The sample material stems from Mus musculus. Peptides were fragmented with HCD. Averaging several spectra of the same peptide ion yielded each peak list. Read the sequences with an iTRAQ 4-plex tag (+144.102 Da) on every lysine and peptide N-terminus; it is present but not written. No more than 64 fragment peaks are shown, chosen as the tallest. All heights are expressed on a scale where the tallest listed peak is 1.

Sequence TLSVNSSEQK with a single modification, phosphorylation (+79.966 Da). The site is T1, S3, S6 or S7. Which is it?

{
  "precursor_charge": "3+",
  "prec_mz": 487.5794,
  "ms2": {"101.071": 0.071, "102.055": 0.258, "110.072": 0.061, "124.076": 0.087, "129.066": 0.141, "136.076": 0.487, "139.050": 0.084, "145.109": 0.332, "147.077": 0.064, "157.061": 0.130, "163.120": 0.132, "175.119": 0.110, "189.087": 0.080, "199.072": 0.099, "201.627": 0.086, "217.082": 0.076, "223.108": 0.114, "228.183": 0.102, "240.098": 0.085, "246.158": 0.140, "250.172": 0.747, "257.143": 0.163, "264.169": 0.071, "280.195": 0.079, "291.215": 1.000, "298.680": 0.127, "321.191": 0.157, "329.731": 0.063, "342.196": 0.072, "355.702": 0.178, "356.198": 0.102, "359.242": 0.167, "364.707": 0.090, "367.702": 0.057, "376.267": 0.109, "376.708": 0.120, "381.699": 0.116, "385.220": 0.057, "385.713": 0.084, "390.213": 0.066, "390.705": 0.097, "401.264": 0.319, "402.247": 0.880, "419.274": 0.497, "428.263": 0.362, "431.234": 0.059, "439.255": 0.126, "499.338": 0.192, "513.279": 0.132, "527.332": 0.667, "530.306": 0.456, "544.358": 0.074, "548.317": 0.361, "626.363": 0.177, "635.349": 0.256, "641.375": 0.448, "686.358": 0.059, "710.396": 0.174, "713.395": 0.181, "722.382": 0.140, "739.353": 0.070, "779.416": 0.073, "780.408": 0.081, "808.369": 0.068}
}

Answer: S3 (TLS[Phospho]VNSSEQK). The fragment evidence, b1 at 246.158 and b2 at 359.242, agrees with S3 but not with T1. Agreement with y5 at 722.382 and b5 at 739.353 is found for S3 but not for S6. S3 fits y4 at 635.349, y5 at 722.382 and b5 at 739.353; the alternative, S7, fails to.

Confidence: 99%
Matched peaks: 291.215 y1, 402.247 y2-NH3, 527.332 b4-H3PO4, 419.274 y2, 530.306 y3-H2O, 641.375 b5-H3PO4, 428.263 b3-H3PO4, 548.317 y3, 145.109 cleaved tag, 401.264 y2-H2O, 102.055 imm(E), 635.349 y4, 359.242 b2, 246.158 b1, 722.382 y5, 199.072 int SE-H2O, 201.627 y2-NH3²⁺, 189.087 int SE-CO, 217.082 int SE, 101.071 imm(Q), 739.353 b5, 808.369 b6-H2O